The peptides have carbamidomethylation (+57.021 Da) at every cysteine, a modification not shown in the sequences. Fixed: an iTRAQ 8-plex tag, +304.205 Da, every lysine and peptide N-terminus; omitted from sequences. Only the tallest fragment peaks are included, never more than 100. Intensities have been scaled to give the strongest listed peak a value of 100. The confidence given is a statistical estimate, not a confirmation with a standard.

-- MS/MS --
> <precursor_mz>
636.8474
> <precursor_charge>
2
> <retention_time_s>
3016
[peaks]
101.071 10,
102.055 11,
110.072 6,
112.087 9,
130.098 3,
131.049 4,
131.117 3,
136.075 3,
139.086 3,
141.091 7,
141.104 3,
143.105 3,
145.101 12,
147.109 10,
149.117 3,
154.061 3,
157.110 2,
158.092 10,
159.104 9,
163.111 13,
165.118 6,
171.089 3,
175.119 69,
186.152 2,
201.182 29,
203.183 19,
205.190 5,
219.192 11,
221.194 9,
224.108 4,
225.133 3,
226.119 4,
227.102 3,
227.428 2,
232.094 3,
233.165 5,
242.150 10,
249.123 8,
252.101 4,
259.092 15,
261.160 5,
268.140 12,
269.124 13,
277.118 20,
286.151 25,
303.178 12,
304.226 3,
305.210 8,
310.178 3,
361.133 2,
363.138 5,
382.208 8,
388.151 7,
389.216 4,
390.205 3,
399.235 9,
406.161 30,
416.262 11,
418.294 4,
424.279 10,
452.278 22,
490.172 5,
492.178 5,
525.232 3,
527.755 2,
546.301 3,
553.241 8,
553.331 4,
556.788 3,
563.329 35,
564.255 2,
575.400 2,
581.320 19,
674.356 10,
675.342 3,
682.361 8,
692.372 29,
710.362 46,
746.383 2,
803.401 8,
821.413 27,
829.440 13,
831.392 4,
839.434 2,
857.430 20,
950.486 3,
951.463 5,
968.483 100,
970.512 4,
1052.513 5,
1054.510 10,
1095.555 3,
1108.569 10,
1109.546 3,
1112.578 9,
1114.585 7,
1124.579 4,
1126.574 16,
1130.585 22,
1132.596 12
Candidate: FEEFLQR
P(correct): 99%
Next best: none in contention
Mods: only the fixed ones; Monoisotopic mass: 1271.6817 Da; Protein's organism: Capra hircus; Neutral mass: 1271.680 Da; Order not fixed by the main ion series: none
Annotated peaks: 101.07 imm Q, 102.06 imm E, 112.09 imm R-NH3, 158.09 y1-NH3, 175.12 y1, 286.15 y2-NH3, 303.18 y2, 305.21 intact tag, 388.15 int(EEF-H2O), 389.22 int(FLQ), 399.24 y3-NH3, 406.16 int(EEF), 416.26 y3, 424.28 a1, 452.28 b1, 546.30 y4-NH3, 553.33 a2, 563.33 y4, 581.32 b2, 674.36 y5-H2O, 675.34 y5-NH3, 682.36 a3, 692.37 y5, 710.36 b3, 803.40 y6-H2O, 821.41 y6, 829.44 a4, 839.43 b4-H2O, 857.43 b4, 970.51 b5

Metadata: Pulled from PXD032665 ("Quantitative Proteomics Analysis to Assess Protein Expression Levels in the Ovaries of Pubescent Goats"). Species sampled: Capra hircus. The sample: strain: Anhui white goat; material: ovary; itraq mix: prepubertal and pubertal ovaries. Protein cleavage by trypsin. Acquisition was done on Q Exactive HF.